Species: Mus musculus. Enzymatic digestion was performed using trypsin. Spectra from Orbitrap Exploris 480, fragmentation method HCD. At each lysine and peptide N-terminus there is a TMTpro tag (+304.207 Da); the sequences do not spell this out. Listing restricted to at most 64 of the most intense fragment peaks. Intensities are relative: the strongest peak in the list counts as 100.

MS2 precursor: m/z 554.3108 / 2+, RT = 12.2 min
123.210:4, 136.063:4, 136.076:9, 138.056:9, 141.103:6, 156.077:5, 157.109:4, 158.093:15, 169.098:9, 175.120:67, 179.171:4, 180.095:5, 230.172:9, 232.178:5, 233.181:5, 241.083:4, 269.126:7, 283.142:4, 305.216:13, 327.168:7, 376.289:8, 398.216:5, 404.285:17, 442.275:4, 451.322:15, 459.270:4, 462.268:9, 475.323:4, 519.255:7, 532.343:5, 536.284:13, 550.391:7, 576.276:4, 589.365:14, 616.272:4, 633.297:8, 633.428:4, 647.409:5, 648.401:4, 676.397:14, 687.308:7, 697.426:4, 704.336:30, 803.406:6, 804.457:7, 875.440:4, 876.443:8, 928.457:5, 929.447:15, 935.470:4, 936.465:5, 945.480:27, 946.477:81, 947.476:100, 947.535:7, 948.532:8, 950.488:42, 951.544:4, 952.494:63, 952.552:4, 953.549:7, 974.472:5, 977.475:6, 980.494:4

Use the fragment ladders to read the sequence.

The neutral mass calculated from the precursor m/z 554.3108 and charge 2+ is 1106.607 Da.

Stepping through the y ions from the C-terminus, beginning from water plus a proton (19.018):
y1 175.120: +156.102 = R
y(n) 519.255: +344.135 = unidentified residues
y(n) 576.276: +57.021 = G
y(n) 633.297: +57.021 = G
y(n) 704.336: +71.039 = A
What is left from the last y ion to MH+: 403.28 = V with the terminal +304.21

b-ion ladder, read starting at the N-terminus, from a single proton (1.007):
b1 404.285: +403.278 = V with the terminal +304.21
b2 475.323: +71.038 = A
b3 532.343: +57.020 = G
b4 589.365: +57.022 = G
b5 676.397: +87.032 = S
b6 804.457: +128.060 = Q
Final b -> MH+ less water: 285.15 = perhaps E + R, or V + W (order unknown)

The complement of y 175.120 lies 129.04 from b 804.457: E

Answer: the peptide is VAGGSQER, with calculated mass 1106.600 Da.

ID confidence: 99%
Fragment matches: 175.120 (y1), 704.336 (y7), 404.285 (b1), 158.093 (y1-NH3), 676.397 (b5), 589.365 (b4), 305.216 (tag ion), 376.289 (a1), 633.297 (y6), 687.308 (y7-NH3), 519.255 (y4), 804.457 (b6), 532.343 (b3), 576.276 (y5), 475.323 (b2), 157.109 (y1-H2O), 616.272 (y6-NH3), 648.401 (a5)